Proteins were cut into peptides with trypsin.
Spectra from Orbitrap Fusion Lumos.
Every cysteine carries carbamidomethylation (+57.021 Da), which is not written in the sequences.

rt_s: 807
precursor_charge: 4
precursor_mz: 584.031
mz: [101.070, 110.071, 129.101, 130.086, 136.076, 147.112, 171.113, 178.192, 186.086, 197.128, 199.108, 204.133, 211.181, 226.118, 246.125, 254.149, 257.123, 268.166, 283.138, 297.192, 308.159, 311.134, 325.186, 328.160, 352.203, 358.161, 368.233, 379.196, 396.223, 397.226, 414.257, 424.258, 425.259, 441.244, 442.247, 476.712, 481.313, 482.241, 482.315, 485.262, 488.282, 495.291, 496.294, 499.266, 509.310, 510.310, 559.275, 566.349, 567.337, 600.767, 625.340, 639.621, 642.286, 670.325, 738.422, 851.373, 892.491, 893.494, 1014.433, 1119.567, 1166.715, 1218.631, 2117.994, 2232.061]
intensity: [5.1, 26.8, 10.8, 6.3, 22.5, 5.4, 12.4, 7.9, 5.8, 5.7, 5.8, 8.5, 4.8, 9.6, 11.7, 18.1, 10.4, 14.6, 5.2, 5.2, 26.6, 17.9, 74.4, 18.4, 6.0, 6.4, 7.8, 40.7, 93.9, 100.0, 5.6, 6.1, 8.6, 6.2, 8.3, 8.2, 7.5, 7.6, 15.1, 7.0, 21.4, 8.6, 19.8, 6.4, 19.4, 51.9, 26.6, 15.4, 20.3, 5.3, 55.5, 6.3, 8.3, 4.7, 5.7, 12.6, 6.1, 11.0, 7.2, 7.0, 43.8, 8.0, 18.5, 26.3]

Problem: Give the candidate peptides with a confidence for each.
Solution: TPQEVMEHYVSMYIHGNLGK [confident]

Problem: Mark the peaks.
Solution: 147.112 y1; 204.133 y2; 488.282 y5; 625.340 y6; 738.422 y7; 1119.567 y10; 1218.631 y11; 2232.061 y19; 199.108 b2; 476.712 b8 2+; 129.101 y1-H2O; 130.086 y1-NH3; 2117.994 y18-NH3; 642.286 b11-H2O 2+; 171.113 a2; 101.070 immonium Q; 110.071 immonium H; 136.076 immonium Y

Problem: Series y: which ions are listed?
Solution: y1, y2, y5, y6, y7, y10, y11 and y19.